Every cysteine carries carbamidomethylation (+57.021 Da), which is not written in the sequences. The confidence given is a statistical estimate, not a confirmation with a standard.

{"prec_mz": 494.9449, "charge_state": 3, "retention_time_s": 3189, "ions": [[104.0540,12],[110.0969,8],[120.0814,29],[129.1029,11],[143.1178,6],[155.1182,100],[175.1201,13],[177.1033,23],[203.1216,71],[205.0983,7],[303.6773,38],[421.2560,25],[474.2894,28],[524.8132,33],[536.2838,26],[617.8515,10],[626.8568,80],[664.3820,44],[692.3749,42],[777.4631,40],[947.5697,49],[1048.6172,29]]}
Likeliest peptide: VMGFTGLLKDFVR
How sure: high, 99%
Formula: C69H111N17O17S
Precursor mass error: +4.3 ppm
Share of listed intensity explained: 77%
Bond coverage: 9 of 12
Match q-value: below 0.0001
Protein match: Phosphopantetheine adenylyltransferase (coaD, A0A1R1J5T7)
Residues: 66-78
Measured neutral mass: 1481.813 Da
Order not shown by the fragments: G3-F4, G6-L7, F11-V12
Identified fragments: 175.1201 y(1)+, 421.2560 y(3)+, 536.2838 y(4)+, 664.3820 y(5)+, 777.4631 y(6)+, 947.5697 y(8)+, 474.2894 y(8)++, 1048.6172 y(9)+, 524.8132 y(9)++, 626.8568 y(11)++, 692.3749 y(12)++, 617.8515 y(11)-H2O++, 203.1216 a(2)+, 177.1033 internal-GF-CO, 205.0983 internal-GF, 104.0540 immonium M, 120.0814 immonium F

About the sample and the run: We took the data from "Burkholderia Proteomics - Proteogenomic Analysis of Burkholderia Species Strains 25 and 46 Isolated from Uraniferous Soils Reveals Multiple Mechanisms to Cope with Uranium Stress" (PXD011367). The sample under study is from Burkholderia sp. H5.7(2011). Two Burkholderia strains isolated from uranium-contaminated soil were grown in microcosms with or without uranyl nitrate to study how they cope with uranium stress. Cell proteomes from treated and untreated cultures at day 1, the time of maximum uranium depletion, were compared by label-free shotgun proteomics alongside genome sequencing. Recorded for this sample: strain: SRS-46; genome: SAMN08567954; material: cells; treatment: untreated (no uranium); dose: 0 µM uranium; time: 1 day; medium: 4 M medium with 0.04% yeast extract. The peptides result from digestion with trypsin. The instrument in this experiment was Q Exactive.